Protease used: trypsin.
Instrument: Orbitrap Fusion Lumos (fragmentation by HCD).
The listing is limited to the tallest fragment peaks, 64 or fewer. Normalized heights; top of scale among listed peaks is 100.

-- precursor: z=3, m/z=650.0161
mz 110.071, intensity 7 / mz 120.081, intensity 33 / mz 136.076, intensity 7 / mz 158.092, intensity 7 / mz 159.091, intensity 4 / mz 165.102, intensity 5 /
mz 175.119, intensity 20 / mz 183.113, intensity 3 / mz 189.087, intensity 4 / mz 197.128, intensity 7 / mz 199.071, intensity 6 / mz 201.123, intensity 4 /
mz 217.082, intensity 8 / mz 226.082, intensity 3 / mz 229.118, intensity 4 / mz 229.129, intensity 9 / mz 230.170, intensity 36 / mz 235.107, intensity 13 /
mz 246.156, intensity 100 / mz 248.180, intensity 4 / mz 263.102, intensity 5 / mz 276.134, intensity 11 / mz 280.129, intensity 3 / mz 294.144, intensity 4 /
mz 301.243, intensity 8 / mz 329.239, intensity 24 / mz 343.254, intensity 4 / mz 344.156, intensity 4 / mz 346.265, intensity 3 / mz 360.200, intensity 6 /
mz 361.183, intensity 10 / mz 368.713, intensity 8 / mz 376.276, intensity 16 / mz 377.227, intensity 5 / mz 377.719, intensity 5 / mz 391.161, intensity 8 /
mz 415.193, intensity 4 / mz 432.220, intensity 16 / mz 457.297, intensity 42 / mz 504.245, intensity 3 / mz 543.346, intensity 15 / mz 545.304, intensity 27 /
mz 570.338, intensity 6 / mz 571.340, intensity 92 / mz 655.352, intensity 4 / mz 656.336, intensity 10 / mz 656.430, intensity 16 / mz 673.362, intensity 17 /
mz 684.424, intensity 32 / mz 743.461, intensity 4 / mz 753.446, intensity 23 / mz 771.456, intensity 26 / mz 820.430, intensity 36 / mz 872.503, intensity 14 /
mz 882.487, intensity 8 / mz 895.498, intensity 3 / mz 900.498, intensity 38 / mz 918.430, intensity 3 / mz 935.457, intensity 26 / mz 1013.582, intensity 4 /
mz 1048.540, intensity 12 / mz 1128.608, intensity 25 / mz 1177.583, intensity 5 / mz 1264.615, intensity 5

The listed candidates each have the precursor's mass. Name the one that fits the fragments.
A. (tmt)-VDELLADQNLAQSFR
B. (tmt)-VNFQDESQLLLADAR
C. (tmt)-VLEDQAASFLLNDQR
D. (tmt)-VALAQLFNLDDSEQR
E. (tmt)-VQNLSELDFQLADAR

E, sequence (tmt)-VQNLSELDFQLADAR. b and y ions with a match: 2 for A, 7 for B, 2 for C, 3 for D and 19 for E.

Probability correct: 99%
Fragment annotation: 120.081 -> imm(F), 158.092 -> y1-NH3, 175.119 -> y1, 183.113 -> LS-H2O internal, 189.087 -> SE-CO internal, 199.071 -> SE-H2O internal, 201.123 -> LS internal, 217.082 -> SE internal, 229.118 -> LD internal, 229.129 -> y2-NH3, 230.170 -> intact tag, 235.107 -> DF-CO internal, 246.156 -> y2, 263.102 -> DF internal, 276.134 -> FQ internal, 301.243 -> a1, 329.239 -> b1, 344.156 -> y3-NH3, 361.183 -> y3, 391.161 -> DFQ internal, 415.193 -> y4-NH3, 432.220 -> y4, 457.297 -> b2, 504.245 -> LDFQ internal, 543.346 -> a3, 545.304 -> y5, 571.340 -> b3, 655.352 -> y6-H2O, 656.336 -> y6-NH3, 656.430 -> a4, 673.362 -> y6, 684.424 -> b4, 743.461 -> a5, 753.446 -> b5-H2O, 771.456 -> b5, 820.430 -> y7, 872.503 -> a6, 882.487 -> b6-H2O, 900.498 -> b6, 918.430 -> y8-NH3, 935.457 -> y8, 1013.582 -> b7, 1048.540 -> y9, 1128.608 -> b8, 1177.583 -> y10, 1264.615 -> y11